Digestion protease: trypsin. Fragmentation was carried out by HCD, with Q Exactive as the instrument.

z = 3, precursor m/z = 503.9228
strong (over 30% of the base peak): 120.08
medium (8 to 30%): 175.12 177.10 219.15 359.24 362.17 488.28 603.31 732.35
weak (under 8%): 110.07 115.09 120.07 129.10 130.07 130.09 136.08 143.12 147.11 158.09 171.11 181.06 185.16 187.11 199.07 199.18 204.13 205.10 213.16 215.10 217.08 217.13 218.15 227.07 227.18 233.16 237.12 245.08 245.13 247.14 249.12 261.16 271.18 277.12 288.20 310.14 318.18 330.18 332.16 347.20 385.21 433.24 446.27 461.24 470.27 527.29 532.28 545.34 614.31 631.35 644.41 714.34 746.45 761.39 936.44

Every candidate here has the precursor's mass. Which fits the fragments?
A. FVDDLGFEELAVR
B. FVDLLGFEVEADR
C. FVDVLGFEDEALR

FVDVLGFEDEALR, listed as C. Matched b and y ions per candidate: 3 for A, 3 for B and 11 for C.

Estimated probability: 99%
Annotated peaks: 120.08 -> immonium F | 143.12 -> LG-CO internal | 158.09 -> y1-NH3 | 171.11 -> LG internal | 175.12 -> y1 | 177.10 -> GF-CO internal | 185.16 -> VL-CO internal | 187.11 -> VD-CO internal | 205.10 -> GF internal | 213.16 -> VL internal | 215.10 -> VD internal | 217.08 -> ED-CO internal | 219.15 -> a2 | 227.07 -> ED-H2O internal | 245.08 -> ED internal | 247.14 -> b2 | 249.12 -> FE-CO internal | 271.18 -> y2-NH3 | 277.12 -> FE internal | 288.20 -> y2 | 318.18 -> LGF internal | 359.24 -> y3 | 362.17 -> b3 | 385.21 -> DVLG internal | 433.24 -> a4 | 461.24 -> b4 | 470.27 -> y4-H2O | 488.28 -> y4 | 603.31 -> y5 | 631.35 -> b6 | 714.34 -> y6-H2O | 732.35 -> y6 | 936.44 -> y8